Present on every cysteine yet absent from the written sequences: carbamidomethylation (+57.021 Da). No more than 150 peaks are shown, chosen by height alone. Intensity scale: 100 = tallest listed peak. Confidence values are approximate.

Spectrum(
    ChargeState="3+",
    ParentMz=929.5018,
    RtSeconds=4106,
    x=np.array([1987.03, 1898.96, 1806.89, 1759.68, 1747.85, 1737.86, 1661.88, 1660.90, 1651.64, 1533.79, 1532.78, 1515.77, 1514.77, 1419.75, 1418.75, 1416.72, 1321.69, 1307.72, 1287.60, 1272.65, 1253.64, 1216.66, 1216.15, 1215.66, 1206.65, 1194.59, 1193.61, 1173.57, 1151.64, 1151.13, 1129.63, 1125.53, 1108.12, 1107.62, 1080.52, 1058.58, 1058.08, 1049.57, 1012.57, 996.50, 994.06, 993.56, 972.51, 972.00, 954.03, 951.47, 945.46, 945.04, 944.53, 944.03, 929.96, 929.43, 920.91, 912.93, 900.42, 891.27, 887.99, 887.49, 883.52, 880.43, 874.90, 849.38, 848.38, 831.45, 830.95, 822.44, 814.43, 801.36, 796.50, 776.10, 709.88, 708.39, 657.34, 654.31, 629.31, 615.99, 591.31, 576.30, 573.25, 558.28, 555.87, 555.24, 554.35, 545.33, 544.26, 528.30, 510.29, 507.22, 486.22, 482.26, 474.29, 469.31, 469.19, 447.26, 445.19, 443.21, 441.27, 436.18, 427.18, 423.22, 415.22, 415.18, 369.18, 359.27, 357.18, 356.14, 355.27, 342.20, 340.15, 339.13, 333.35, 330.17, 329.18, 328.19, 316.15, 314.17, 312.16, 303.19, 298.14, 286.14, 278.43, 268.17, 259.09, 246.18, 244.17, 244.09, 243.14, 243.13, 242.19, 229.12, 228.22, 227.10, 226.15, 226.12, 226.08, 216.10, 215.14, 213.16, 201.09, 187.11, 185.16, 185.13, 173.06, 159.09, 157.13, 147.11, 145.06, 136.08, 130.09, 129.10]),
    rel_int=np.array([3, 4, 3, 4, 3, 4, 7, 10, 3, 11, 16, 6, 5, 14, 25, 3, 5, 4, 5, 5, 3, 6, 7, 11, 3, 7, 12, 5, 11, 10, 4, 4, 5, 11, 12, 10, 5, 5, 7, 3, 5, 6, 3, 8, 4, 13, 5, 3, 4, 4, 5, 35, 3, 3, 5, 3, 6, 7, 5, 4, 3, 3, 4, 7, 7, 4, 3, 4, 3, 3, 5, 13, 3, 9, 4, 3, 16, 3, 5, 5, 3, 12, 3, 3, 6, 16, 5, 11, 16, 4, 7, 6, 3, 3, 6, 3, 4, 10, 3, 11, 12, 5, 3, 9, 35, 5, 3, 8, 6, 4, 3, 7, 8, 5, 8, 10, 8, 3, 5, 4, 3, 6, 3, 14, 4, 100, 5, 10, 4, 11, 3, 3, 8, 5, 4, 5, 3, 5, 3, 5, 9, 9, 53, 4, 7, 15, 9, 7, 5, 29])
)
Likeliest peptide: (+43.01)-EALESVEVLIKNPKLEAGDYADLVK
Match probability: 0.99
Mods: carbamylation on the N-terminus
Theoretical neutral mass: 2785.4749 Da
Bond coverage: 23 of 24
Species: Homo sapiens
Residues the ladder does not order: G18-D19
Ion assignments: 129.10 (y_1-H2O), 130.09 (y_1-NH3), 136.08 (immonium Y), 145.06 (a_1), 147.11 (y_1), 157.13 (int(AL-CO)), 173.06 (b_1), 185.13 (int(AL)), 185.16 (int(VL-CO)), 187.11 (int(SV)), 201.09 (int(EA)), 213.16 (int(VL)), 215.14 (int(LE-CO)), 216.10 (a_2), 226.08 (b_2-H2O), 226.15 (int(PK)), 229.12 (int(VE)), 242.19 (int(IK)), 243.13 (int(LE)), 243.14 (int(KN)), 244.09 (b_2), 246.18 (y_2), 298.14 (int(ESV-H2O)), 312.16 (int(LES-H2O)), 314.17 (int(ALE)), 316.15 (int(ESV)), 328.19 (int(VEV)), 329.18 (a_3), 330.17 (int(LES)), 342.20 (int(EVL)), 355.27 (int(LIK)), 357.18 (b_3), 359.27 (y_3), 415.22 (int(SVEV)), 441.27 (int(VEVL)), 445.19 (int(ESVE)), 469.31 (int(LIKN)), 474.29 (y_4), 486.22 (b_4), 528.30 (y_5-NH3), 545.33 (y_5), 555.24 (b_5-H2O), 573.25 (b_5), 654.31 (b_6-H2O), 708.39 (y_6), 709.88 (y_13 2+), 801.36 (b_7), 822.44 (y_15-NH3 2+), 830.95 (y_15 2+), 831.45 (y_15 2+ iso1), 880.43 (y_8), 887.49 (y_16 2+), 887.99 (y_16 2+ iso1), 900.42 (b_8), 944.03 (y_17 2+), 944.53 (y_17 2+ iso1), 945.04 (y_17 2+ iso2), 951.47 (y_9), 954.03 (b_17 2+), 993.56 (y_18 2+), 994.06 (y_18 2+ iso1), 1049.57 (y_19-NH3 2+), 1058.08 (y_19 2+), 1058.58 (y_19 2+ iso1), 1080.52 (y_10), 1107.62 (y_20 2+), 1108.12 (y_20 2+ iso1), 1151.13 (y_21 2+), 1151.64 (y_21 2+ iso1), 1193.61 (y_11), 1206.65 (y_22-H2O 2+), 1215.66 (y_22 2+), 1216.15 (y_22 2+ iso1), 1216.66 (y_22 2+ iso2), 1307.72 (y_24 2+), 1321.69 (y_12), 1418.75 (y_13), 1419.75 (y_13 iso1), 1514.77 (y_14-H2O), 1515.77 (y_14-NH3), 1532.78 (y_14), 1533.79 (y_14 iso1), 1660.90 (y_15)

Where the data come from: The biological material was derived from Homo sapiens. Sample details: clinical group: histologically normal; time: fetal; material: testis; extract: basic reversed-phase peptide fractionation; method: basic reversed-phase fractionation, LTQ Orbitrap Elite; fraction: 12. Digested with trypsin. Dissociation method: HCD.